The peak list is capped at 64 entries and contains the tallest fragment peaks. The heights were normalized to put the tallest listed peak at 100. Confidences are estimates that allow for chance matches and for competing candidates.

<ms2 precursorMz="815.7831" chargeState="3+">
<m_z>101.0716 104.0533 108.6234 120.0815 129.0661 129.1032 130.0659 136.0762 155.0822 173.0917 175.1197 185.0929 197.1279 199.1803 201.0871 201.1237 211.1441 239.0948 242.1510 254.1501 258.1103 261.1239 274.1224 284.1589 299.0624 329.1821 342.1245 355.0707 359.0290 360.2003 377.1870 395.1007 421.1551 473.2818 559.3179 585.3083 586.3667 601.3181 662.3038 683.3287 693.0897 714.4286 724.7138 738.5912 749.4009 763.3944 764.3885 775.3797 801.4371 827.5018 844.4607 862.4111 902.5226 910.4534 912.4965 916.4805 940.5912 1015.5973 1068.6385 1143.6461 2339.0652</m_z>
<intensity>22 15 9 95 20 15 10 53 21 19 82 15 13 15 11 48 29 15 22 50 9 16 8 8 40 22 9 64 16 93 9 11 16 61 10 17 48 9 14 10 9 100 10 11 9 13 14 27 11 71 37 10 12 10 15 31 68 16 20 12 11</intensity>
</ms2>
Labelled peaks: 101.0716 = Q immonium, 104.0533 = M immonium, 136.0762 = Y immonium, 155.0822 = b2-H2O, 173.0917 = b2, 175.1197 = y1, 201.1237 = int TV, 211.1441 = int LP, 242.1510 = int LQ, 254.1501 = b3-H2O, 261.1239 = int PY, 274.1224 = int C[Carbamidomethyl]L, 329.1821 = int SLQ, 360.2003 = y3, 421.1551 = int PYC[Carbamidomethyl], 473.2818 = y4, 585.3083 = b6-H2O, 586.3667 = y5, 714.4286 = y6, 775.3797 = int PYC[Carbamidomethyl]LQL, 801.4371 = y13²⁺, 827.5018 = y7, 844.4607 = b8, 940.5912 = y8, 1068.6385 = y9
Putative IDs:
1) ATVMSLQLPYC[Carbamidomethyl]LQLLQLLGQR	very strong, 99%
Modifications: carbamidomethylation on C11 | Formula: C109H185N29O30S2 | Precursor error: -0.4 ppm | Share of listed intensity explained: 61% | Bonds covered: 10 of 20 | Source protein: Uncharacterized protein (Tb07.29K4.720, Q57VR1) | Location: 585-605 | Precursor neutral mass: 2444.327 Da | Order not fixed by the main ion series: A1-T2, V3-L8, P9-L12, G19-Q20

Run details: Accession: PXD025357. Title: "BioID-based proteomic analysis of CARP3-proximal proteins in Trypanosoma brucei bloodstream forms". Sample organism: Trypanosoma brucei. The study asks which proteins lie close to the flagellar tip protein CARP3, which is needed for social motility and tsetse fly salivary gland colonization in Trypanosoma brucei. Experimental condition: material: cells; time: bloodstream form. The proteins underwent trypsin digestion. Analysis was carried out on Q Exactive. Multiply charged fragments may be listed at their singly charged m/z, since the data were charge-deconvoluted.